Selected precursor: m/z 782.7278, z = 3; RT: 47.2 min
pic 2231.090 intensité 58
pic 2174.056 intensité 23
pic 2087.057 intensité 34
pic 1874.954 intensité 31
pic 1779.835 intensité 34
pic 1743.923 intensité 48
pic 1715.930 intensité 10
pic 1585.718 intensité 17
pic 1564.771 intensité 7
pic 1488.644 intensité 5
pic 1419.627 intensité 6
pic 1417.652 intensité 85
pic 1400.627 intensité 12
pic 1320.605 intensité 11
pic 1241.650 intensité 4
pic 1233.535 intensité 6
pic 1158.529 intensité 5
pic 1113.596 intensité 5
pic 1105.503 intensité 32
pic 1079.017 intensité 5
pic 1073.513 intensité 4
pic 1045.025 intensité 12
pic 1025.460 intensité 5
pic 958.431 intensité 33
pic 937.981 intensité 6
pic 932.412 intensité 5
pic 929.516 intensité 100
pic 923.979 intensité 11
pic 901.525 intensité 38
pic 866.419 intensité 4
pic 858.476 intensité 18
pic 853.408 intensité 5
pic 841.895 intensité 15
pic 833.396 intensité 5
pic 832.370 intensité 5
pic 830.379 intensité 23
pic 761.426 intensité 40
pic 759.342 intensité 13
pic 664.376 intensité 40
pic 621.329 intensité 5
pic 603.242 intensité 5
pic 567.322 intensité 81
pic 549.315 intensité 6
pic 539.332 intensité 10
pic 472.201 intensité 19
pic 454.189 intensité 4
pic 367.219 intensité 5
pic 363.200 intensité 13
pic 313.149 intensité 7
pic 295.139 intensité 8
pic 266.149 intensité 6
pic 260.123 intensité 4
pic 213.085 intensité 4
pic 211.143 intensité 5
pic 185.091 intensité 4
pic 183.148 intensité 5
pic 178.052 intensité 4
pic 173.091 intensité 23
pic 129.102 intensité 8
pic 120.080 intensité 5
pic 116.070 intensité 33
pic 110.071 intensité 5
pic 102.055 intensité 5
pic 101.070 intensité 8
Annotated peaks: {"116.07": "y1", "173.09": "y2", "260.12": "y3", "472.20": "y5", "603.24": "y6", "759.34": "y7", "830.38": "y8", "958.43": "y9", "1105.50": "y10", "1320.61": "y12", "1417.65": "y13", "1585.72": "y15", "841.90": "y16^2+", "1779.84": "y17", "567.32": "b5", "664.38": "b6", "761.43": "b7", "858.48": "b8", "929.52": "b9", "1113.60": "b11", "1241.65": "b12", "621.33": "b12^2+", "1743.92": "b16", "1874.95": "b17", "937.98": "b17^2+", "2087.06": "b19", "2174.06": "b20", "2231.09": "b21", "454.19": "y5-H2O", "1400.63": "y13-NH3", "833.40": "y16-NH3^2+", "549.32": "b5-H2O", "1079.02": "b20-NH3^2+", "102.06": "a1", "901.53": "a9", "1715.93": "a16", "183.15": "internal-PL-CO", "185.09": "internal-PS", "211.14": "internal-PL", "213.09": "internal-PD", "266.15": "internal-PPA", "295.14": "internal-PSQ-H2O", "313.15": "internal-PSQ", "363.20": "internal-PPPA", "101.07": "imm. Q", "120.08": "imm. F"}
Interpretation: ERAPLPPPAPSQFQARMPDSGP (confident, 99%)
Mods: none | Formula: C103H160N30O31S | Error: +1.2 ppm | Share of listed intensity explained: 90% | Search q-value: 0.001 | Source protein: Neurosecretory protein VGF (VGF, O15240) | Precursor neutral mass: 2345.162 Da | Residues whose order the peaks leave open: E1-L5, P18-D19

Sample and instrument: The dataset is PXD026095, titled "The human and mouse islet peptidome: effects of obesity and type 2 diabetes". Species in the dataset: Homo sapiens and Mus musculus. The peptides were analyzed without enzymatic digestion. The mass spectrometer used for acquisition was Q Exactive.